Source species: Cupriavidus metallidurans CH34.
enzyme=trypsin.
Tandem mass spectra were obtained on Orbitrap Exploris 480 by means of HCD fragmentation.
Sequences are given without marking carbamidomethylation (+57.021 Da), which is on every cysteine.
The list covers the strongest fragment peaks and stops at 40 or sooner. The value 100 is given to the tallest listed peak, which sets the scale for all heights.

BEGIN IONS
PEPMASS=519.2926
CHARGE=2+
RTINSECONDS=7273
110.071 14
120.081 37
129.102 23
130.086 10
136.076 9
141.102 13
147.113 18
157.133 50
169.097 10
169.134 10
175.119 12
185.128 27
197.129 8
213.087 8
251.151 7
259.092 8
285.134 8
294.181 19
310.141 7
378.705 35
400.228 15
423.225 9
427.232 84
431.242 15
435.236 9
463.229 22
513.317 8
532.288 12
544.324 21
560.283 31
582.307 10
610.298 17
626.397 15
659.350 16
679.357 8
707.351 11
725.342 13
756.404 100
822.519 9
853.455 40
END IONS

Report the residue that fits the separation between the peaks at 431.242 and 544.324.
The gap equals 113.082 and corresponds to leucine or isoleucine (L/I), which has a residue mass of 113.084.

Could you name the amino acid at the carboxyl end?
Residue: lysine (K).

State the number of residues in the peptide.
It contains 9 residues.

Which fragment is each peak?
y6 = 756.404, y7^2+ = 427.232, a2 = 157.133, y7 = 853.455, immonium F = 120.081, y6^2+ = 378.705, int PPDLH = 560.283, b2 = 185.128, y1-H2O = 129.102, int PDLH = 463.229, y4 = 544.324, y2 = 294.181, y1 = 147.113, int PDLHF = 610.298, y5 = 659.350, y3 = 431.242, immonium H = 110.071, int AP-CO = 141.102, int PPDLHF = 707.351, y1-NH3 = 130.086, int AP = 169.097, int PPDL = 423.225, int PD = 213.087, int HF = 285.134, int PPD = 310.141, int LH = 251.151

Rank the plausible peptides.
IAPPDLHFK
P(correct): 99%
Lower-ranked matches: none close

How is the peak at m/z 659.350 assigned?
m/z 659.350, ion y5, the last 5 residues (DLHFK), charge 1+.

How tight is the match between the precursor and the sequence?
The error is +0.1 ppm, given a calculated m/z of 519.2926.